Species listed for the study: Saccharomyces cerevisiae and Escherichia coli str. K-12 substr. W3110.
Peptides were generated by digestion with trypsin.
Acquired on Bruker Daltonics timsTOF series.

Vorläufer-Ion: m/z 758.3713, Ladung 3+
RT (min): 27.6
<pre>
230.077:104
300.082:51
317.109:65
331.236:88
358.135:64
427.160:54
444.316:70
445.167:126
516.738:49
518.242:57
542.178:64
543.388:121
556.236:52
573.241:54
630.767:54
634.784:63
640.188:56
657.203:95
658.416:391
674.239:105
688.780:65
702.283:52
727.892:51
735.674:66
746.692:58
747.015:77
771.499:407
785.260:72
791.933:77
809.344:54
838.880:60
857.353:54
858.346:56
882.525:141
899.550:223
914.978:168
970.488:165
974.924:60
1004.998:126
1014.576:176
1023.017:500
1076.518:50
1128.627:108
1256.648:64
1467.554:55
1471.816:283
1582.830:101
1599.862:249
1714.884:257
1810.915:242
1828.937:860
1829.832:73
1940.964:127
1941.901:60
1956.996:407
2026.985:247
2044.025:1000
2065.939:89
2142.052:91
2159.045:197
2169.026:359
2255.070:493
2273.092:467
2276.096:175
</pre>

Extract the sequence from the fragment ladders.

Precursor m/z 758.3713, charge 3+, neutral mass 2272.092 Da.

y ladder as read from the C-terminus, with water plus a proton (19.018) as the base:
y ion 331.236: +312.218 = perhaps R + R
y ion 444.316: +113.080 = L/I
y ion 543.388: +99.072 = V
y ion 658.416: +115.028 = D
y ion 771.499: +113.083 = L/I
y ion 899.550: +128.051 = Q
y ion 1014.576: +115.026 = D
y ion 1128.627: +114.051 = N
y ion 1471.816: +343.189 = an open gap
y ion 1599.862: +128.046 = Q
y ion 1714.884: +115.022 = D
y ion 1828.937: +114.053 = N
y ion 1956.996: +128.059 = Q
y ion 2044.025: +87.029 = S
y ion 2159.045: +115.020 = D
Step from the final y ion to the whole peptide (MH+): 114.05 = N

Here is the b series, read from the N-terminus and starting from a proton (1.007):
b2 230.077: +229.070 = possibly D + N (order not shown)
b3 317.109: +87.032 = S
b4 445.167: +128.058 = Q
b6 674.239: +229.072 = possibly D + N (order not shown)

From these steps alone: NDSQNDQ[343.189]NDQLDVL[312.218]. L stands for leucine or isoleucine, which have the same mass.

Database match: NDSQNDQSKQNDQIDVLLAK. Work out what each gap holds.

SKQ accounts for the 343.189 gap (calc. 343.186).
LAK accounts for the 312.218 gap (calc. 312.216).
Its calculated mass is 2272.093 Da, and the precursor gives 2272.092.

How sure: 99%
Peak identities:
mz,ion
331.236,y(3)
444.316,y(4)
543.388,y(5)
658.416,y(6)
771.499,y(7)
899.550,y(8)
1014.576,y(9)
1128.627,y(10)
1471.816,y(13)
1599.862,y(14)
1714.884,y(15)
1828.937,y(16)
914.978,y(16)(2+)
1956.996,y(17)
2044.025,y(18)
2159.045,y(19)
230.077,b(2)
317.109,b(3)
445.167,b(4)
674.239,b(6)
573.241,b(10)(2+)
882.525,y(8)-17
727.892,y(13)-17(2+)
1582.830,y(14)-17
791.933,y(14)-17(2+)
1810.915,y(16)-18
970.488,y(17)-17(2+)
2026.985,y(18)-17
2142.052,y(19)-17
300.082,b(3)-17
427.160,b(4)-18
542.178,b(5)-17
657.203,b(6)-17
785.260,b(7)-17
857.353,b(15)-17(2+)
2273.092,precursor
358.135,internal-QND